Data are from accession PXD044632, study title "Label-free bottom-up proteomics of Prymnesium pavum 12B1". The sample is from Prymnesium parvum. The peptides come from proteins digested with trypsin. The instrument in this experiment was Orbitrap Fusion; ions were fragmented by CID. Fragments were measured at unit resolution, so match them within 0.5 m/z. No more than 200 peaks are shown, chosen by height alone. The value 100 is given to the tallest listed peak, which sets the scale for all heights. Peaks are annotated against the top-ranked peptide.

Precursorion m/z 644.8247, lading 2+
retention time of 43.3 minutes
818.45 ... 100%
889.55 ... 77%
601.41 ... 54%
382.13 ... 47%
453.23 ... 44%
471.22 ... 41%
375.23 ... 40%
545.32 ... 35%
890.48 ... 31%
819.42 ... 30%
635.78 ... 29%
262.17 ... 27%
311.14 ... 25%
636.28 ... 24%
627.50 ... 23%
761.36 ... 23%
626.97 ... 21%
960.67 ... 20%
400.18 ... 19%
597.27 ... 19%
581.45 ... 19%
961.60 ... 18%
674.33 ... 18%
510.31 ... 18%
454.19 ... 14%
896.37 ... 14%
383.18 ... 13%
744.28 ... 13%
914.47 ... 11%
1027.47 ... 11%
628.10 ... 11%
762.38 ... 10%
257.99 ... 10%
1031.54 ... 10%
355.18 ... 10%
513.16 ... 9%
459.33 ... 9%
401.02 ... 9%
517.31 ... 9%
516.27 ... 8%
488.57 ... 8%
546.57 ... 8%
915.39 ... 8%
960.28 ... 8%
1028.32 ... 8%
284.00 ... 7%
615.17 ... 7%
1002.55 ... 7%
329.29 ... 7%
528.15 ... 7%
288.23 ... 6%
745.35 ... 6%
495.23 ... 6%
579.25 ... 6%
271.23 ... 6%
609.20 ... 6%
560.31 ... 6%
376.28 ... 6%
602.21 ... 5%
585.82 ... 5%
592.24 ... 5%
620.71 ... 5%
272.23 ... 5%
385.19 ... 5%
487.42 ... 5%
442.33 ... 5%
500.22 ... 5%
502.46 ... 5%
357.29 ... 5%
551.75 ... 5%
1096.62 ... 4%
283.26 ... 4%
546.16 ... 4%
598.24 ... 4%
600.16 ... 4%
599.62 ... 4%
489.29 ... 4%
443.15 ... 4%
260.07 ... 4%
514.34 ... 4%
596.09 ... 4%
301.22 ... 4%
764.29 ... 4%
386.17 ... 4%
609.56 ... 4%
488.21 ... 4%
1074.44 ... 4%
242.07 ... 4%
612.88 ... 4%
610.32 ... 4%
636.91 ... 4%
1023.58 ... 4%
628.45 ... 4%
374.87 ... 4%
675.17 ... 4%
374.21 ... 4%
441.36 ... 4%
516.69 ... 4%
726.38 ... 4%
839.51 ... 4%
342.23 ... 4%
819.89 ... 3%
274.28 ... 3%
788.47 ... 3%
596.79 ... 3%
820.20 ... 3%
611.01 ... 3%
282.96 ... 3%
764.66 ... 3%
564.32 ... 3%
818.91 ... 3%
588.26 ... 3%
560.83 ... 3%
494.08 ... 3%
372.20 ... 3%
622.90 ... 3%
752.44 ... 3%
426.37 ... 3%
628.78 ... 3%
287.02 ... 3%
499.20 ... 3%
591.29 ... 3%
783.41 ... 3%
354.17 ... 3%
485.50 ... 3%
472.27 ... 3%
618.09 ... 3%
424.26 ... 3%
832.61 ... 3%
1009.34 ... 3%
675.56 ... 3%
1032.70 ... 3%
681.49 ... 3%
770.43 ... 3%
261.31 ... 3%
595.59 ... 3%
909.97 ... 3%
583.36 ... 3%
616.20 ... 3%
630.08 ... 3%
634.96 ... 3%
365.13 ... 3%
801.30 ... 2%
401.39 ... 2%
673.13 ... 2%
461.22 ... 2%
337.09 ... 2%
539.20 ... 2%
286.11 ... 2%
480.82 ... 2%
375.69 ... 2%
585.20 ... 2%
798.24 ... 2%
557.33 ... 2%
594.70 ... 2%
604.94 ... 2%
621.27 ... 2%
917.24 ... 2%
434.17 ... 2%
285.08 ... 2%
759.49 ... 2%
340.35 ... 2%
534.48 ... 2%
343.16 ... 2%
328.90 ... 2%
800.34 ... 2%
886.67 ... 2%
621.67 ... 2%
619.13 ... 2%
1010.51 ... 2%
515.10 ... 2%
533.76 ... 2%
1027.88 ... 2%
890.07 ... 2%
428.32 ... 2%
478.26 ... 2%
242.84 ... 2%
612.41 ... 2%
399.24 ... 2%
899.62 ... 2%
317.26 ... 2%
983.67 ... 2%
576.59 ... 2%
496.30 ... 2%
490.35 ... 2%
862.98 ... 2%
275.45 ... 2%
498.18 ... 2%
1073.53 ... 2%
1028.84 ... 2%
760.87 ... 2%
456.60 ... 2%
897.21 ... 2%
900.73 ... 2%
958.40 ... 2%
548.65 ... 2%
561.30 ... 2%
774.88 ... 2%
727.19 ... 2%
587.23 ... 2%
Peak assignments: 262.17 (y(2)), 375.23 (y(3)), 545.32 (y(5)), 674.33 (y(6)), 761.36 (y(7)), 818.45 (y(8)), 889.55 (y(9)), 1031.54 (y(11)), 516.27 (y(11)++), 257.99 (b(3)), 400.18 (b(5)), 471.22 (b(6)), 744.28 (b(9)), 801.30 (b(10)), 914.47 (b(11)), 1027.47 (b(12)), 311.14 (b(4)-H2O), 382.13 (b(5)-H2O), 453.23 (b(6)-H2O), 510.31 (b(7)-H2O), 597.27 (b(8)-H2O), 896.37 (b(11)-H2O), 635.78 (prec-H2O++), 383.18 (b(5)-H2O isotope), 454.19 (b(6)-H2O isotope), 472.27 (b(6) isotope), 546.16 (y(5) isotope), 598.24 (b(8)-H2O isotope), 675.17 (y(6) isotope), 745.35 (b(9) isotope), 762.38 (y(7) isotope), 897.21 (b(11)-H2O isotope), 915.39 (b(11) isotope), 1032.70 (y(11) isotope)
Match: EGAAAAGSEGIISR
Match probability: 99%
Mods: none | Molecular formula: C52H89N17O21 | Theoretical neutral mass: 1287.6419 Da | Mass error: -5.5 ppm | Matched intensity: 47% | Bond coverage: 9 of 13 | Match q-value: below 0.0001 | From protein: Dynein axonemal intermediate chain 4 (AB1Y20_023715, A0AB34JE85) | Position in protein: 578-591 | Protein's organism: Prymnesium parvum | Order taken from the database: E1-A3, S13-R14